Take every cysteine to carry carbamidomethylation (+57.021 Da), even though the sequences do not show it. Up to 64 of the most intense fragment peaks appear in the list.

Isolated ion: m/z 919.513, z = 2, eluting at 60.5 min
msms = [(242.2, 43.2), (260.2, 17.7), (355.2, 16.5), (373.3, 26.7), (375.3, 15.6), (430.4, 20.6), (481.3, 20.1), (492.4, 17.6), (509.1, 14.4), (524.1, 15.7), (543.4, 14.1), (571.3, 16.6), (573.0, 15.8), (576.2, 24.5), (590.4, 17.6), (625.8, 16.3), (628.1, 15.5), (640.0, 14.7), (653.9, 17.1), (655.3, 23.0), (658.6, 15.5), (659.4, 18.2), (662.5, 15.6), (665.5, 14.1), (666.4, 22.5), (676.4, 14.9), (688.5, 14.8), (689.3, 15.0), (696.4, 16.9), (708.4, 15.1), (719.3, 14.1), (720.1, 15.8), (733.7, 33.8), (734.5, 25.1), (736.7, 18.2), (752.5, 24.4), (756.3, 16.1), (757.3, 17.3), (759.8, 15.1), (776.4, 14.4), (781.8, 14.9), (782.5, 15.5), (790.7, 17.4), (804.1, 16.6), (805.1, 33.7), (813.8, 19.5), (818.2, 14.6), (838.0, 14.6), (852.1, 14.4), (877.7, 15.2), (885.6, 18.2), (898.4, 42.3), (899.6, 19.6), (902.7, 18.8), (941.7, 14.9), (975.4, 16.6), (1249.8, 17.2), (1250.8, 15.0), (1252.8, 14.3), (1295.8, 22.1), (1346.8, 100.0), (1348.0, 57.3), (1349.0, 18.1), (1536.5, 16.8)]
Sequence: (carb)-VVLHPNYSQVDIGLIK (strong)
Chemical formula: C84H136N22O24
Theoretical neutral mass: 1837.0098 Da
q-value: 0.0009
Taxon: Homo sapiens
Precursor neutral mass: 1837.011 Da
Residues the ladder does not order: V1-V2, N6-S8, Q9-V10, I15-K16
Fragment assignments:
242.2	b2
260.2	y2
355.2	b3
373.3	y3
430.4	y4
492.4	b4
543.4	y5
658.6	y6
733.7	b13^2 or y13-18^2
885.6	y8
1249.8	y11
1250.8	y11 iso1
1295.8	b11
1346.8	y12
1348.0	y12 iso1

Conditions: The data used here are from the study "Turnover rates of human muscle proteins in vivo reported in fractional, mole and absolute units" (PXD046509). Sample species: Homo sapiens. Proteolytic enzyme: trypsin. Mass spectrometer Q Exactive HF, fragmentation HCD. Fragment masses are of low resolution, good to about 0.5 m/z.